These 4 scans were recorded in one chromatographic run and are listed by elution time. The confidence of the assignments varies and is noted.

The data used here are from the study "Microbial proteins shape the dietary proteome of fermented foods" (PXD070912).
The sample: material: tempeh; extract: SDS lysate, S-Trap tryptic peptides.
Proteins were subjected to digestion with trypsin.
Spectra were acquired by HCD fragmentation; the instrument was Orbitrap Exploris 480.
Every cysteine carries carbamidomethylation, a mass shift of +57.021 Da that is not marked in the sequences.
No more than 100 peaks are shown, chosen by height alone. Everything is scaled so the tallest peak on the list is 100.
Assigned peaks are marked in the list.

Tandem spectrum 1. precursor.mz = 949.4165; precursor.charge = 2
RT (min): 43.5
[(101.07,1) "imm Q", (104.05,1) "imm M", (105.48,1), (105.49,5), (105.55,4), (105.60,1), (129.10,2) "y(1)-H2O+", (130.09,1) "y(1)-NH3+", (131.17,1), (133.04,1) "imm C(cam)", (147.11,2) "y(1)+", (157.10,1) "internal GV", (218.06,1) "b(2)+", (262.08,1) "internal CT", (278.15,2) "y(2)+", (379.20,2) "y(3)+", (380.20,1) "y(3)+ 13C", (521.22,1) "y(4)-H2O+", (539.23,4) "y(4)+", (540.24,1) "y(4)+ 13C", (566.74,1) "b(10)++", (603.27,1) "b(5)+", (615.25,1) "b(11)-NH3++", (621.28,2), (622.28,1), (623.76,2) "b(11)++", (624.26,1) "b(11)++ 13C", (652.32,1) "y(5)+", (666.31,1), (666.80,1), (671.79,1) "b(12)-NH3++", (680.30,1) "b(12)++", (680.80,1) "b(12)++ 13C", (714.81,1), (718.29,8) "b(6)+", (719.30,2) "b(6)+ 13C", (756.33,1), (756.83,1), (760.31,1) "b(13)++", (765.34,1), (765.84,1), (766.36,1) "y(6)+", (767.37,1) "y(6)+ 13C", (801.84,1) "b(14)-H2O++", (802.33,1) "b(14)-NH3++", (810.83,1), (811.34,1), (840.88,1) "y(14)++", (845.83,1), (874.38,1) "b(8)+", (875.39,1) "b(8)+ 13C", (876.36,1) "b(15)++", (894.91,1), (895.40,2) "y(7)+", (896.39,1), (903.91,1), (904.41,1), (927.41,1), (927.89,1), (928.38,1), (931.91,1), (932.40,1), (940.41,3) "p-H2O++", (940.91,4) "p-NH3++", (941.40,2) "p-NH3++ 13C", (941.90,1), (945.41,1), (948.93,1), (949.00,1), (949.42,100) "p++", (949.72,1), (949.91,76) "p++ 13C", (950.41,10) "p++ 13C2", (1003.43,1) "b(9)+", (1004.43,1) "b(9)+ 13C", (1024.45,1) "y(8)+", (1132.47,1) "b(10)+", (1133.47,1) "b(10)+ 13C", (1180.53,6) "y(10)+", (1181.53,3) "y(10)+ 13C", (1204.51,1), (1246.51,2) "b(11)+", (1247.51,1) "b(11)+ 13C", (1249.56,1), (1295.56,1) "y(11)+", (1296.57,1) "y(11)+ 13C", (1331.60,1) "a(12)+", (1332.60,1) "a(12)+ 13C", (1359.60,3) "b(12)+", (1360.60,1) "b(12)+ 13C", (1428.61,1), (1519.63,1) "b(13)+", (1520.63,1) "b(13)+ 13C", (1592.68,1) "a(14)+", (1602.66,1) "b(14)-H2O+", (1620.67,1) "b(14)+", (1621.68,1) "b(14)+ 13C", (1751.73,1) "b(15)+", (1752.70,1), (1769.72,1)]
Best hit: GCQTRN[+0.9840]GVEENICTMK
Probability: 0.99
Explained intensity: 91% | Neutral mass: 1896.818 Da

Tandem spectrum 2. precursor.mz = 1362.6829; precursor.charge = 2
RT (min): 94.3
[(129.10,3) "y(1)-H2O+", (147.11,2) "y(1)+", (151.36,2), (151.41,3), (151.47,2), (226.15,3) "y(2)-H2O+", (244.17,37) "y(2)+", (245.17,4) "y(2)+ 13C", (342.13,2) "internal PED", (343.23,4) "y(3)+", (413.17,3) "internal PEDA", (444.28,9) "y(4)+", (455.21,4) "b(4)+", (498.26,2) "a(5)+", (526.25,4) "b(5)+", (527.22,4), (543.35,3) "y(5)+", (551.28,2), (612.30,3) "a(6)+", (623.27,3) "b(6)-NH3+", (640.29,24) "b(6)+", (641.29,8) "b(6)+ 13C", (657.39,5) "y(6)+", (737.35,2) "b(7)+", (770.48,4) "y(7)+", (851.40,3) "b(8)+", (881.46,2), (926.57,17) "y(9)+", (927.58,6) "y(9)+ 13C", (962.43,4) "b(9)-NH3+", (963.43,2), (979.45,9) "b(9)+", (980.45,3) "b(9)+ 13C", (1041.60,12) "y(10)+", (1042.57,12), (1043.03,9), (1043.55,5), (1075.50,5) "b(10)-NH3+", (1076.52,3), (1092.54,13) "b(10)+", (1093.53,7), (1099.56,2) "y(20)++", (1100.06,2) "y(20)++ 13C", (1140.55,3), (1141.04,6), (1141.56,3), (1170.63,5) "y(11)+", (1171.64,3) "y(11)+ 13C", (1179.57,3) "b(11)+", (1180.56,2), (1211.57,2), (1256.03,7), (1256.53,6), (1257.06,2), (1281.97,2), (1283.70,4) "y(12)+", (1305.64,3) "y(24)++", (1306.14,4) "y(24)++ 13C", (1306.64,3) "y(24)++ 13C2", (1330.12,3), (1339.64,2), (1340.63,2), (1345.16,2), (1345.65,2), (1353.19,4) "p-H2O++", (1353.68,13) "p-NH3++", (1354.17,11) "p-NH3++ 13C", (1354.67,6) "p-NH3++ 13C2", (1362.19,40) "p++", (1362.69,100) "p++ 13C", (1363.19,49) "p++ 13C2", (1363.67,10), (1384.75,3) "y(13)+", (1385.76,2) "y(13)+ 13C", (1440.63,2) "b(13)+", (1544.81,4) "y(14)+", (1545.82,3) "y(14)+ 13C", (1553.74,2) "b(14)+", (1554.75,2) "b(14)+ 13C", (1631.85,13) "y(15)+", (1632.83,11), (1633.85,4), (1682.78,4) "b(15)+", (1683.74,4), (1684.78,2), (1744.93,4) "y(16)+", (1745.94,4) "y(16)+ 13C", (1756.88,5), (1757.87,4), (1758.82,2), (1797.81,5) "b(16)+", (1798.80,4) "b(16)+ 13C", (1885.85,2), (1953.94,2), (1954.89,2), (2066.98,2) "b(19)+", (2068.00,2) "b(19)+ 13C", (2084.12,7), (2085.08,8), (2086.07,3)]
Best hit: LPEDANPNQISCTLEN[+0.9840]GVLNVTVPK with an M+1 precursor
Probability: 0.90
Explained intensity: 75% | Neutral mass: 2723.351 Da (M+1 peak)

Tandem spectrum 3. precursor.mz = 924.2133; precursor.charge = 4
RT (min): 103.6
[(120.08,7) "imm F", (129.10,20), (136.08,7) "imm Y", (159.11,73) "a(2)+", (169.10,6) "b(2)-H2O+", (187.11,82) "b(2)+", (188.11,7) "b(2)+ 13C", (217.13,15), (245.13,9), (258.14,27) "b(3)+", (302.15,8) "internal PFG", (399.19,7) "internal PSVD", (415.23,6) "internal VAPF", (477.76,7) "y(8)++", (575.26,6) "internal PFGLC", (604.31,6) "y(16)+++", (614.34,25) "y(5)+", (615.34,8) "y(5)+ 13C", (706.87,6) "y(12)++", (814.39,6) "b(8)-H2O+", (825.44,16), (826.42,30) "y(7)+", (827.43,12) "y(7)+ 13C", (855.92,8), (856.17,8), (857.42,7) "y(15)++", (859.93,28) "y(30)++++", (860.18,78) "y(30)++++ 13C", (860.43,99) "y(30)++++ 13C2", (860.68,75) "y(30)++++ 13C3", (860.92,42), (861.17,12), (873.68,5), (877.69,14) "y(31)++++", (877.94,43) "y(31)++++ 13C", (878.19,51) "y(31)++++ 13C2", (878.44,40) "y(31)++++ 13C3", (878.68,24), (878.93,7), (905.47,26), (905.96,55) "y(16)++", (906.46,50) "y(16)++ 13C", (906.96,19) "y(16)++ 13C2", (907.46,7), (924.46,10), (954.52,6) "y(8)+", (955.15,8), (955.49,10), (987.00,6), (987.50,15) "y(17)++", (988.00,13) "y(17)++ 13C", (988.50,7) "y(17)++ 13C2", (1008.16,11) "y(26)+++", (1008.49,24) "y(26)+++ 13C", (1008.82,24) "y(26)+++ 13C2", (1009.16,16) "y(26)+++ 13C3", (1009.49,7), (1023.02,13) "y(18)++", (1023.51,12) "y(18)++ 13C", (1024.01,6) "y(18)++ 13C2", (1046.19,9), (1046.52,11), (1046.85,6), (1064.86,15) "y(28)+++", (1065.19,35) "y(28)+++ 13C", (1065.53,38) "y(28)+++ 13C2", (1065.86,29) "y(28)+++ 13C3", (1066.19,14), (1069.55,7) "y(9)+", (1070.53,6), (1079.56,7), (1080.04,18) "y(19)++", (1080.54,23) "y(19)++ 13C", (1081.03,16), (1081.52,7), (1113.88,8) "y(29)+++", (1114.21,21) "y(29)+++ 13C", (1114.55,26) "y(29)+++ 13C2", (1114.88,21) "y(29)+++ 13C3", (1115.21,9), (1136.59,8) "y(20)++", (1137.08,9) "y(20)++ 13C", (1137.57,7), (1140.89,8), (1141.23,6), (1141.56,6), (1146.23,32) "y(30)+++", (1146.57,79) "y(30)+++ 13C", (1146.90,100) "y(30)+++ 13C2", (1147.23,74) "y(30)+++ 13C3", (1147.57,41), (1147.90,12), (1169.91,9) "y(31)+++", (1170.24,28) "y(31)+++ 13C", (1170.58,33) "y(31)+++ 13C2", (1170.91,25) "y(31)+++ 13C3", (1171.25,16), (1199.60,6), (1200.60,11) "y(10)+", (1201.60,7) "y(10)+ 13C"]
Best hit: SVAPFGLCFNSNKINAYPSVDLVMDKPN[+0.9840]GPVWR
Probability: 0.95
Explained intensity: 80% | Neutral mass: 3692.824 Da

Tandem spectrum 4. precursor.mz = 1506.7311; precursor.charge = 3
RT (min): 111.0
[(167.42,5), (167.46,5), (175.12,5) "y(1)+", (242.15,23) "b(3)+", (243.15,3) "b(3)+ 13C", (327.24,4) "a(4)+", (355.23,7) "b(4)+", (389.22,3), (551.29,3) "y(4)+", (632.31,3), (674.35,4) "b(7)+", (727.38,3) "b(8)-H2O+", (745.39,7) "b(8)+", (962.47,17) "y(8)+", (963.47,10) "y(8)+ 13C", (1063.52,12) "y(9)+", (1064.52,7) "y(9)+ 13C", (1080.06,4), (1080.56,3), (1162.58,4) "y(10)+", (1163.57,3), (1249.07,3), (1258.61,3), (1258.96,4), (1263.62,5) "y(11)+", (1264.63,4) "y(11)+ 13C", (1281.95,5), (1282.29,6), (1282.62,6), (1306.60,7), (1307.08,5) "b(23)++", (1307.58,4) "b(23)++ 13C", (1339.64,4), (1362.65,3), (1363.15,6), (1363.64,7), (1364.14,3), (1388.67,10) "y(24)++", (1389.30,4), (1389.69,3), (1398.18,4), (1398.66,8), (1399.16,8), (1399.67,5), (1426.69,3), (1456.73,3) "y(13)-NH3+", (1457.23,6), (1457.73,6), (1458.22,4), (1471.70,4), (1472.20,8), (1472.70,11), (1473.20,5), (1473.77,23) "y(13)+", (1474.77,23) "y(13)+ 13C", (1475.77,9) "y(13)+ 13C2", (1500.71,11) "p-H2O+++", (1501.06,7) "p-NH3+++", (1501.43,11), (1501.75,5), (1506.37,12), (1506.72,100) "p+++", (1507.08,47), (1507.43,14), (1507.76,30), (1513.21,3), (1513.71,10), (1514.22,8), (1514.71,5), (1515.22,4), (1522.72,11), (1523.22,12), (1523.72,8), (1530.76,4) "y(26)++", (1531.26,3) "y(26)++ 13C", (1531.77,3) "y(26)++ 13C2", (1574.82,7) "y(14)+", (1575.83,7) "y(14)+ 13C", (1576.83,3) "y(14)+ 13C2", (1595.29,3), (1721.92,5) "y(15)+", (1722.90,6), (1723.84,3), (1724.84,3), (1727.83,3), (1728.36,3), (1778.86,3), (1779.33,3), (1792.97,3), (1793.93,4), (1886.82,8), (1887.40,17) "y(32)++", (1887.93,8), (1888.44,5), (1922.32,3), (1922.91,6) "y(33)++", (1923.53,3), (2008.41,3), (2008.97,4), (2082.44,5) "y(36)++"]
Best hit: GALIFGDAPNNMQ[+0.9840]QFHN[+0.9840]QDIFHDLAFTPLTVTPQGEYNVR
Probability: 0.30
Could also be: GALIFGDAPNN[+0.9840]MQQFHN[+0.9840]QDIFHDLAFTPLTVTPQGEYNVR [0.20]; GALIFGDAPNNMQ[+0.9840]QFHNQ[+0.9840]DIFHDLAFTPLTVTPQGEYNVR [0.10]; GALIFGDAPN[+0.9840]NMQQFHN[+0.9840]QDIFHDLAFTPLTVTPQGEYNVR [0.10]
Neutral mass: 4517.171 Da